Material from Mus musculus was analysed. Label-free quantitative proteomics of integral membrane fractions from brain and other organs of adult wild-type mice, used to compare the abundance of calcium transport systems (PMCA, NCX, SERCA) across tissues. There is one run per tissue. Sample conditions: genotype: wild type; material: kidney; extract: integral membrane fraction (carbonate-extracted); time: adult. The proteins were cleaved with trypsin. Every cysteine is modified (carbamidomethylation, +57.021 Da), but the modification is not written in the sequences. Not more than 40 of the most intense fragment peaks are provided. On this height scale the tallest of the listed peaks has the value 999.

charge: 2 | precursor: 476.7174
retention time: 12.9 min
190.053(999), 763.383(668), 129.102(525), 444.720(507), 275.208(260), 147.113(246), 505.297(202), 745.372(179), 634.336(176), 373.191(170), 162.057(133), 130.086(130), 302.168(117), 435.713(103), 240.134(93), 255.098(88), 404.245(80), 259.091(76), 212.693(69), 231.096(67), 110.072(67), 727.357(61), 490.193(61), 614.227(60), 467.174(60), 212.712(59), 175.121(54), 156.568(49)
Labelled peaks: 147.113 -> y1 | 275.208 -> y2 | 404.245 -> y3 | 505.297 -> y4 | 634.336 -> y5 | 763.383 -> y6 | 190.053 -> b1 | 129.102 -> y1-H2O | 130.086 -> y1-NH3 | 745.372 -> y6-H2O | 373.191 -> y6-H2O(2+) | 255.098 -> b2-CH4SO | 614.227 -> b5-CH4SO | 162.057 -> a1 | 444.720 -> p-CH4SO(2+) | 231.096 -> internal ET | 259.091 -> internal EE
Putative peptide: [+42.0106]-M[+15.9949]EETEKK
Reliability: very strong, 99%
Mods: acetylation on the N-terminus and oxidation on M1; Precursor mass error: -1.7 ppm; Explained intensity: 85%; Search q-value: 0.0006; Protein: Solute carrier organic anion transporter family member 1A1 (Slco1a1, Q9QXZ6); Protein positions: 1-7; Taxon: Mus musculus; Precursor neutral mass: 951.420 Da